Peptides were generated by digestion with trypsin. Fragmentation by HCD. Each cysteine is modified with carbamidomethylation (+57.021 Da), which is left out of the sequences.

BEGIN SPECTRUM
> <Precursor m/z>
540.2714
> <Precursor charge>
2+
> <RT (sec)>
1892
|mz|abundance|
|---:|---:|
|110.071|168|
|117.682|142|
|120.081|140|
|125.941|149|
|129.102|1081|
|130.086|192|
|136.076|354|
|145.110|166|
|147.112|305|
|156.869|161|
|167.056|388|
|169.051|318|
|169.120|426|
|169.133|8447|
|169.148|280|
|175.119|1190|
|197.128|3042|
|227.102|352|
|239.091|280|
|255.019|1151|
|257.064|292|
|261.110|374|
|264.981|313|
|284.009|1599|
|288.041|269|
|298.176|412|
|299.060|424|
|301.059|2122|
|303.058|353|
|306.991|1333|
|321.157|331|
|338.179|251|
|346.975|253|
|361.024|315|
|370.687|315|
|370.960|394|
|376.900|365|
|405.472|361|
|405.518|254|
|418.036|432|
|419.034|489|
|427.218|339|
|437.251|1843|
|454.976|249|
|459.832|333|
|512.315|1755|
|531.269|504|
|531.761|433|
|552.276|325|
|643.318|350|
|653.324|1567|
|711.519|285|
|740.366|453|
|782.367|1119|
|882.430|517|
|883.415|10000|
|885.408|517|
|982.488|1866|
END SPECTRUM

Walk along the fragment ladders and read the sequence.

The precursor sits at m/z 540.2714 with charge 2+, so the neutral mass is 1078.528 Da.

y series from the C-terminal end, starting value H2O + H+ (19.018):
y1 175.119: +156.101 = R
y2 338.179: +163.060 = Y
y3 437.251: +99.072 = V
y4 552.276: +115.025 = D
y5 653.324: +101.048 = T
y6 782.367: +129.043 = a mass that would fit E
y7 883.415: +101.048 = T
y8 982.488: +99.073 = V
Difference between MH+ and the last y ion: 97.05 = P

From a start of one proton (1.007), the b ions read from the N-terminal end:
b2 197.128: +196.121 = a mass that would fit P + V
b3 298.176: +101.048 = T
b4 427.218: +129.042 = a mass that would fit E

Putting the steps together: PVT(129.042 Da)TDVYR. This is not a full sequence.

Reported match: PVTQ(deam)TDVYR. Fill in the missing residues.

129.042 Da is Q(deam), whose residues add up to 129.043.
Peptide mass: 1078.529 Da (calculated).

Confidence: near certain, 99%
Explained peaks: y7 (883.42) | a2 (169.13) | b2 (197.13) | y8 (982.49) | y3 (437.25) | y5 (653.32) | y1 (175.12) | y6 (782.37) | precursor-H2O 2+ (531.27) | precursor-NH3 2+ (531.76) | b3 (298.18) | imm Y (136.08) | b4 (427.22) | y2-NH3 (321.16) | y4 (552.28) | y2 (338.18)